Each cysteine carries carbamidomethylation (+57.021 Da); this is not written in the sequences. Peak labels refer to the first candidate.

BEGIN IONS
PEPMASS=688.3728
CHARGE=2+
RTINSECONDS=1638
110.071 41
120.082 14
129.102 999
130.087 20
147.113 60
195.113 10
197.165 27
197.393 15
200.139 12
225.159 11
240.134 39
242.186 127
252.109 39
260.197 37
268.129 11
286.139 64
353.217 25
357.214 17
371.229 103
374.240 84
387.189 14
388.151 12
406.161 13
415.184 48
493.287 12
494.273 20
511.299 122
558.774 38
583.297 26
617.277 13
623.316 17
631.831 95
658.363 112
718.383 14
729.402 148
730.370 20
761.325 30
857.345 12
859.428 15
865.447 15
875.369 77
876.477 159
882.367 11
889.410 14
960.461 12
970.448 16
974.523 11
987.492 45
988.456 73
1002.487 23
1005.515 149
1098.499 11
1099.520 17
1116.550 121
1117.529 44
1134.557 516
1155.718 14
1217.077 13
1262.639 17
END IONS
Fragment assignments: 147.11 = y1 | 260.20 = y2 | 374.24 = y3 | 511.30 = y4 | 658.36 = y5 | 729.40 = y6 | 876.48 = y7 | 1005.52 = y8 | 1134.56 = y9 | 1262.64 = y10 | 631.83 = y10^2 | 242.19 = b2 | 371.23 = b3 | 718.38 = b6 | 865.45 = b7 | 1116.55 = b9 | 558.77 = b9^2 | 129.10 = y1-H2O | 130.09 = y1-NH3 | 357.21 = y3-NH3 | 493.29 = y4-H2O | 494.27 = y4-NH3 | 987.49 = y8-H2O | 1117.53 = y9-NH3 | 623.32 = y10-NH3^2 | 225.16 = b2-NH3 | 353.22 = b3-H2O | 1099.52 = b9-NH3 | 252.11 = internal HN | 387.19 = internal KEE | 388.15 = internal EEF-H2O | 406.16 = internal EEF | 110.07 = imm H | 120.08 = imm F
Assignment: IKEEFAFHNLK
How sure: almost certain, 99%
Error: +1.1 ppm; Intensity explained: 84%; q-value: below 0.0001; From protein: Septin-type G domain-containing protein (SMACR_07250, A0A8S8ZL70); Residues: 197-207; Residues whose order the peaks leave open: none

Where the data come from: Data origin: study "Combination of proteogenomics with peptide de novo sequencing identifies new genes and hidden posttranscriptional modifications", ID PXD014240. Organism: Sordaria macrospora. Experimental condition: strain: R19027 (wild type); genotype: wild type; genome: PRJNA391581; material: mycelium; time: 7 days; medium: BMM liquid medium; method: trypsin digestion, pH 8. Protease: trypsin.